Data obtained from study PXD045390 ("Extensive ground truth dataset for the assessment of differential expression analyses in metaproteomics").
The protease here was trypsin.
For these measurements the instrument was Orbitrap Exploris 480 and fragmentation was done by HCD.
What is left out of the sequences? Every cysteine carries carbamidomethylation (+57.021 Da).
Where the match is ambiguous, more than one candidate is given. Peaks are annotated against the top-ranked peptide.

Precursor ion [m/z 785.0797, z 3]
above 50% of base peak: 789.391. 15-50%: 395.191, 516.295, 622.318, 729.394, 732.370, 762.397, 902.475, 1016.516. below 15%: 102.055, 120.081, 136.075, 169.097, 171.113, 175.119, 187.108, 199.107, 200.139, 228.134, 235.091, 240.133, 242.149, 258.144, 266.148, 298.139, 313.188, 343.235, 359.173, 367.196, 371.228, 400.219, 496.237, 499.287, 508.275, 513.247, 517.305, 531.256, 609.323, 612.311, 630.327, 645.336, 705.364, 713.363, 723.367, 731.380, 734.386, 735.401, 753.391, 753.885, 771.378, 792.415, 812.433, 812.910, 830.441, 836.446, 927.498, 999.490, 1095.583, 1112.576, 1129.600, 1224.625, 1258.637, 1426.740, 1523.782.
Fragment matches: 175.119 (y(1)), 516.295 (y(4)), 645.336 (y(5)), 732.370 (y(6)), 789.391 (y(7)), 902.475 (y(8)), 1016.516 (y(9)), 1129.600 (y(10)), 1258.637 (y(11)), 1426.740 (y(13)), 1523.782 (y(14)), 762.397 (y(14)++), 187.108 (b(2)), 258.144 (b(3)), 371.228 (b(4)), 499.287 (b(5)), 630.327 (b(6)), 729.394 (b(7)), 830.441 (b(8)), 927.498 (b(9)), 1095.583 (b(11)), 1224.625 (b(12)), 771.378 (y(7)-H2O), 999.490 (y(9)-NH3), 1112.576 (y(10)-NH3), 753.391 (y(14)-H2O++), 753.885 (y(14)-NH3++), 169.097 (b(2)-H2O), 240.133 (b(3)-H2O), 612.311 (b(6)-H2O), 812.433 (b(8)-H2O), 343.235 (a(4)), 171.113 (LG internal), 199.107 (TP internal), 200.139 (LN-CO internal), 228.134 (LN internal), 242.149 (IQ internal), 266.148 (PPA internal), 298.139 (PAE internal), 313.188 (AIQ internal), 359.173 (QMV internal), 367.196 (TPPA internal), 395.191 (PPAE internal), 400.219 (SAIQ internal), 508.275 (PPAEL internal), 622.318 (PPAELN internal), 102.055 (immonium E)
Peptide candidates:
- VSAIQMVTPPAELNLGSEPMLR - 0.99
Molecular formula: C102H173N27O32S2 | Mass error: -0.4 ppm | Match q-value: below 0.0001 | Measured neutral mass: 2352.217 Da | Order not shown by the fragments: V1-S2, P10-A11, P19-L21